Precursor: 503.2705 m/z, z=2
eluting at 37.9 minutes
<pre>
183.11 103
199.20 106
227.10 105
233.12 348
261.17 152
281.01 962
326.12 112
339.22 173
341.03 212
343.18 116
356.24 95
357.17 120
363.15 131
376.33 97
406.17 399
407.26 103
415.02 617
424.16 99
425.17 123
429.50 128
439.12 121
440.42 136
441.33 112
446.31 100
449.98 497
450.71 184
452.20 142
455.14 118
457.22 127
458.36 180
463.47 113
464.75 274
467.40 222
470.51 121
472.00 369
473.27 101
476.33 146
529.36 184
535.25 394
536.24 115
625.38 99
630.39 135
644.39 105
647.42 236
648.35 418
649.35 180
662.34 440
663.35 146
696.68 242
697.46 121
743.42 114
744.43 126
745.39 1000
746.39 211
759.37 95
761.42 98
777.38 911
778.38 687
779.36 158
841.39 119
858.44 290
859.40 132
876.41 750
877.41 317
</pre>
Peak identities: none made
Proposed sequence: unidentified
Neutral mass: 1004.526 Da

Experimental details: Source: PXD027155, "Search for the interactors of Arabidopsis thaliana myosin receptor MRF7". The specimen is from Arabidopsis thaliana. Recorded for this sample: strain: Col-0; material: whole seedlings; genotype: overexpression of GFP-MRF7; treatment: GFP-Trap pull-down; time: 2 weeks; medium: half-strength MS agar; extract: GFP-Trap co-immunoprecipitate, in-gel trypsin digest. Digestion of the proteins employed trypsin. Which instrument and fragmentation? LTQ Orbitrap Velos and CID. The fragment scans are low resolution (about ±0.5 m/z).